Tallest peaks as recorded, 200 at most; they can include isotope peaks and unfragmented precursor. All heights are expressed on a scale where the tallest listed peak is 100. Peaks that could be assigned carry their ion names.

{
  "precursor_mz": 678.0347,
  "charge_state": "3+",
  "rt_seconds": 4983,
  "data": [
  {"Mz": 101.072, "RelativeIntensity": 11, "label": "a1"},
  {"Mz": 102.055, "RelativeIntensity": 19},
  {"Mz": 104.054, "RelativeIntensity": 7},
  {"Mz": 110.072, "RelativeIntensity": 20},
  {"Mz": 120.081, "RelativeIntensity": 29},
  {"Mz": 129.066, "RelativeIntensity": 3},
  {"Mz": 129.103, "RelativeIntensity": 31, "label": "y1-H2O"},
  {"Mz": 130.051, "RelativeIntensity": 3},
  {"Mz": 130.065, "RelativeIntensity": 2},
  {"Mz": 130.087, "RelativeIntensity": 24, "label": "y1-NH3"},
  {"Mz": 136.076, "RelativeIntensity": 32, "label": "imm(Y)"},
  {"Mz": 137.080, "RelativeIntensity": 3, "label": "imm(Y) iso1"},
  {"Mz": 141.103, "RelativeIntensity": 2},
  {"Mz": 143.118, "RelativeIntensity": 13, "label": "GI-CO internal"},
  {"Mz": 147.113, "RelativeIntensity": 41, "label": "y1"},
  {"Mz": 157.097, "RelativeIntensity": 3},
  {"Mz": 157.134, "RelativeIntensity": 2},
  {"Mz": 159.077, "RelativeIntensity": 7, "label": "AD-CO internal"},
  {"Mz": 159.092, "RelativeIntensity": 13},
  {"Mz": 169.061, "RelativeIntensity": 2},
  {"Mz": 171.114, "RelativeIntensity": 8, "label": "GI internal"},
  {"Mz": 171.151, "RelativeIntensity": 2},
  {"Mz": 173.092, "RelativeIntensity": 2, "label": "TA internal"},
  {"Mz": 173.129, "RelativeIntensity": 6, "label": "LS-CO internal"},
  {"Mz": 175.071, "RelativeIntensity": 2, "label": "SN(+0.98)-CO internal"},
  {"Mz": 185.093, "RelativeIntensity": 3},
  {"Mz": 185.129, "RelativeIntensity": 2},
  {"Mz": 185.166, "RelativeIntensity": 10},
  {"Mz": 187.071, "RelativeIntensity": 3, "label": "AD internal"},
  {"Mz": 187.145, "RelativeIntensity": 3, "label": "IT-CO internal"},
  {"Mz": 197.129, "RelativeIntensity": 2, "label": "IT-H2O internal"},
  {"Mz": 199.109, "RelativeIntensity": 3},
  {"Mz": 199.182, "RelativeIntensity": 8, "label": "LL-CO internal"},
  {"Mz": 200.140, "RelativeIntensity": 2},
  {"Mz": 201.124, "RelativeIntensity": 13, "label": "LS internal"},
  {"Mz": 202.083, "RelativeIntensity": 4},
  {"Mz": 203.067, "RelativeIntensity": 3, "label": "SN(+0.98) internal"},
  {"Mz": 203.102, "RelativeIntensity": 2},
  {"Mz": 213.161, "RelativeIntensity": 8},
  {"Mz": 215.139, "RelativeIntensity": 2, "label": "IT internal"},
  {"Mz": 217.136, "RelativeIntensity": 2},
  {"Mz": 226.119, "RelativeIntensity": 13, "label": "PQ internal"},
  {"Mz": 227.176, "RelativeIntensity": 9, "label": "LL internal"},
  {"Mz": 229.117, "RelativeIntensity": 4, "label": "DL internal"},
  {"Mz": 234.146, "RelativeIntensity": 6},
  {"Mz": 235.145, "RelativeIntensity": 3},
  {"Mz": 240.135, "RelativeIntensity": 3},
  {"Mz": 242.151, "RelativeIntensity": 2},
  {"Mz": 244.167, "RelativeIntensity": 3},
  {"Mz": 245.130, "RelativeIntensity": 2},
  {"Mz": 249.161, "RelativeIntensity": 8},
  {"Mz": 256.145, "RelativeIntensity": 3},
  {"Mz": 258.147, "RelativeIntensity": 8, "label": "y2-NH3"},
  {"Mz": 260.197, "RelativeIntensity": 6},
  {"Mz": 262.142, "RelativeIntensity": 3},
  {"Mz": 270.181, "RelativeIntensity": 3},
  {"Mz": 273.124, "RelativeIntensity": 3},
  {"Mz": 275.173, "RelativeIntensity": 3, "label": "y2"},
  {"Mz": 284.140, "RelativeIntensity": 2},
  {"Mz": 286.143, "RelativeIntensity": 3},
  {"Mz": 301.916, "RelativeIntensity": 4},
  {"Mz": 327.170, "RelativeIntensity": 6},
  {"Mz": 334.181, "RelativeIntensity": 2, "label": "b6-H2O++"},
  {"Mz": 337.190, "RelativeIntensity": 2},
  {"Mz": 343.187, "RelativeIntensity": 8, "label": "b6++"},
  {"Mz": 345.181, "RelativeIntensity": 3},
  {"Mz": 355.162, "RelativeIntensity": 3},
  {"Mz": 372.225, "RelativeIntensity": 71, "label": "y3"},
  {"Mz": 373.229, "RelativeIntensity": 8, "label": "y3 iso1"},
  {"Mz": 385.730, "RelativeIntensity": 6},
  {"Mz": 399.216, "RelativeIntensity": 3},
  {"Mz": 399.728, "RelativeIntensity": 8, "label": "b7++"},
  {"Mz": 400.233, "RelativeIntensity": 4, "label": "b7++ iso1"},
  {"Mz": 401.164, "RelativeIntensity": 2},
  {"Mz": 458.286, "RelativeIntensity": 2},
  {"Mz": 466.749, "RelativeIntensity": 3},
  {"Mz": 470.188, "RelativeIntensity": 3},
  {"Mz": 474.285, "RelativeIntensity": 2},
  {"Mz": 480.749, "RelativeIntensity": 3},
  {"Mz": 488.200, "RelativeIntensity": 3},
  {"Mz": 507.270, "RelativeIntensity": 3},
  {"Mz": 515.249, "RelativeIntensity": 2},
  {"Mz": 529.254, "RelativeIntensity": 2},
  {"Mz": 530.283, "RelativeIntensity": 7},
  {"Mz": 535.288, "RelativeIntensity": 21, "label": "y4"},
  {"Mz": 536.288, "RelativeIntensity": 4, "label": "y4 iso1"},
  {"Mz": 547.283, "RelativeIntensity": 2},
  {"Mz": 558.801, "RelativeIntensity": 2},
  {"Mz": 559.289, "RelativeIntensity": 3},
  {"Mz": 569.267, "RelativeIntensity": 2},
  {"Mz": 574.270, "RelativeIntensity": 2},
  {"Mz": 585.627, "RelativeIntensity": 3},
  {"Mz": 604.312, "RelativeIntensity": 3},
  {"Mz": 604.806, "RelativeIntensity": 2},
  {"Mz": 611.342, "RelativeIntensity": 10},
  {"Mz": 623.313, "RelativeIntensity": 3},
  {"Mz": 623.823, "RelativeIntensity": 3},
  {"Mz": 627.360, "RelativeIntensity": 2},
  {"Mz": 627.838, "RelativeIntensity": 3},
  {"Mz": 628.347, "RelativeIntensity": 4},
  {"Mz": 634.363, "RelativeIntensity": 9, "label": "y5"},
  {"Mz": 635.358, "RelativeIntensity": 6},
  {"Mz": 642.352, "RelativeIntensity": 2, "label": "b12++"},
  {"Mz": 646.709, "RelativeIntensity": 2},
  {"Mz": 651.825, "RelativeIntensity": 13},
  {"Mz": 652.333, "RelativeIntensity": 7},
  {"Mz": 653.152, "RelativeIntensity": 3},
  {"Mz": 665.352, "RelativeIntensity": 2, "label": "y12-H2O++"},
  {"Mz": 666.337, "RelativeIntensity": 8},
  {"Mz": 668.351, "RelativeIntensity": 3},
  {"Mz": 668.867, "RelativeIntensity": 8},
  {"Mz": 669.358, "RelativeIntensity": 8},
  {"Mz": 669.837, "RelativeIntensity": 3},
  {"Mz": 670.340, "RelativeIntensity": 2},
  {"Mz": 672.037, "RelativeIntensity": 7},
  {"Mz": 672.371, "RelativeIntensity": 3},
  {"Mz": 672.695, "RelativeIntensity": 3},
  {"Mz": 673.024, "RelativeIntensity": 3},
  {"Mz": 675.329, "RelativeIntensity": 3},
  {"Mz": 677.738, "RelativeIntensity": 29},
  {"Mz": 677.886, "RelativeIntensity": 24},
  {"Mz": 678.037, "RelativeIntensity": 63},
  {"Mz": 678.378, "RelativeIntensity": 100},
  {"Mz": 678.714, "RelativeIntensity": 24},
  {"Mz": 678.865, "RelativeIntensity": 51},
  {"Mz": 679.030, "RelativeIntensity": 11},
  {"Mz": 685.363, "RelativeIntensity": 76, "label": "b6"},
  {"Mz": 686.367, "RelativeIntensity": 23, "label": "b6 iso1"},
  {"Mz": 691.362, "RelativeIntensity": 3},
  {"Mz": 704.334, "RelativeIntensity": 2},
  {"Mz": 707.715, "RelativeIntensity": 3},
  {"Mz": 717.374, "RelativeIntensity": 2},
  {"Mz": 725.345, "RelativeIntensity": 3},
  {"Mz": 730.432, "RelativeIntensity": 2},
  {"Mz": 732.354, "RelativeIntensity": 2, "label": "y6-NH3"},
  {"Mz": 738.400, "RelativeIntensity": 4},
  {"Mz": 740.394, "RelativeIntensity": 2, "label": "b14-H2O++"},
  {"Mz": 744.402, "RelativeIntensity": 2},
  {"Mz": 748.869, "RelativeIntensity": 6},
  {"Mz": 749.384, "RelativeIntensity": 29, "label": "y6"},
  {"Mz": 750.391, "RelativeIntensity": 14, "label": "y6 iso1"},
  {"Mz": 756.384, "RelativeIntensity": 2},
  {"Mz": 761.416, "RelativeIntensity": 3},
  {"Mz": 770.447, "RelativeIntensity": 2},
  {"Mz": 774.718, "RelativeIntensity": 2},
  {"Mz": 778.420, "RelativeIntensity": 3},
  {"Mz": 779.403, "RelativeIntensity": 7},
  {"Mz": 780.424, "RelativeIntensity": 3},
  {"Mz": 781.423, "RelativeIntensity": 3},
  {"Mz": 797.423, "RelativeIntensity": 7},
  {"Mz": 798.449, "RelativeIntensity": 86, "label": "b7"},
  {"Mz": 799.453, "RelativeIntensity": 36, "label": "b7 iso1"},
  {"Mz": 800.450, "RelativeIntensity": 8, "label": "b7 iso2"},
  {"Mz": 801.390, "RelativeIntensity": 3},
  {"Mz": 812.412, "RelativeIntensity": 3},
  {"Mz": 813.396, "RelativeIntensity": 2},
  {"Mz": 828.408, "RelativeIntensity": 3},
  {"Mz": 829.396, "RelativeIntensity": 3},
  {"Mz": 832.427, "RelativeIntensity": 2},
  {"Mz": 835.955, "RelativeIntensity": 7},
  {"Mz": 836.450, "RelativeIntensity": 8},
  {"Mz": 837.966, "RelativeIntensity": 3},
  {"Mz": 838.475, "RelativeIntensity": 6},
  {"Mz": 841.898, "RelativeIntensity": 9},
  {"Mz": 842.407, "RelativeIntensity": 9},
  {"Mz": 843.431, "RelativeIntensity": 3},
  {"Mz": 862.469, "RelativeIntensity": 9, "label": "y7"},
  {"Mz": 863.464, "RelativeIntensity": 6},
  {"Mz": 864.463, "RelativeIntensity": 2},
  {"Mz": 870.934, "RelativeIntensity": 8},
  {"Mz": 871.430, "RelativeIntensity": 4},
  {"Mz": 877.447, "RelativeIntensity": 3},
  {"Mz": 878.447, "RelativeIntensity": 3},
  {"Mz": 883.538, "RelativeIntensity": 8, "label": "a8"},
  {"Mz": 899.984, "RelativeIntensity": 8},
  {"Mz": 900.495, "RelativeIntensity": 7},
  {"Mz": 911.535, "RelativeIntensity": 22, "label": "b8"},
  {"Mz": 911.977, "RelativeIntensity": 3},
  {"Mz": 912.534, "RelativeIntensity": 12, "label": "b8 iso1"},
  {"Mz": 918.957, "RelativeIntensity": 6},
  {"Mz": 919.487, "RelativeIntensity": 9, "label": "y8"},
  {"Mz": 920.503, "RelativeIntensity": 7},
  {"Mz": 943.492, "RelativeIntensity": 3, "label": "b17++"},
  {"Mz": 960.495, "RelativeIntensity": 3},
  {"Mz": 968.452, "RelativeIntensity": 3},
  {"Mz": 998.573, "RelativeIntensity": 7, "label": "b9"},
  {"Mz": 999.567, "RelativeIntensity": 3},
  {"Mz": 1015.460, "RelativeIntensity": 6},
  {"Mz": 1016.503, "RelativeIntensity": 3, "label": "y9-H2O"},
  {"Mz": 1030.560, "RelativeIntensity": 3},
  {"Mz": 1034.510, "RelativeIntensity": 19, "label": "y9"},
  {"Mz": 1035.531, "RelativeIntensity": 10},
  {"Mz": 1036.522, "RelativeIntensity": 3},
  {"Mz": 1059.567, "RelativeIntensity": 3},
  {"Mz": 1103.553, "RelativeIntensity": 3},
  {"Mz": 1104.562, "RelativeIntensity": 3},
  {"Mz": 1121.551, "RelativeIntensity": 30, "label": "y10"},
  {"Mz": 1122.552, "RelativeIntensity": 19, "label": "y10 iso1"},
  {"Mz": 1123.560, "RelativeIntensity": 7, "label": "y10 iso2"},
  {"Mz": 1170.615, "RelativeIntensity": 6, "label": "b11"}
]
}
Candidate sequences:
1) QRITADLLSN(+0.98)GIDVYPQK [good, 90%]
Elemental formula: C89H146N24O30
Monoisotopic mass: 2031.0637 Da
Explained intensity: 48%
Bonds covered: 12 of 17
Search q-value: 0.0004
Protein: Septin-9 (Septin9, Q80UG5)
Location: 457-474
Species: Mus musculus
Residues whose order the peaks leave open: Q1-D6

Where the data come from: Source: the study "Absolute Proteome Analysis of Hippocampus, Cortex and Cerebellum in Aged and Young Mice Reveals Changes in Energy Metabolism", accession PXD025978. Sample origin: Mus musculus. Recorded for this sample: strain: C57BL/10J; extract: SDS lysate, MED FASP LysC and trypsin digest. Enzymatic digestion was performed using trypsin. The instrument in this experiment was Q Exactive HF; ions were fragmented by HCD.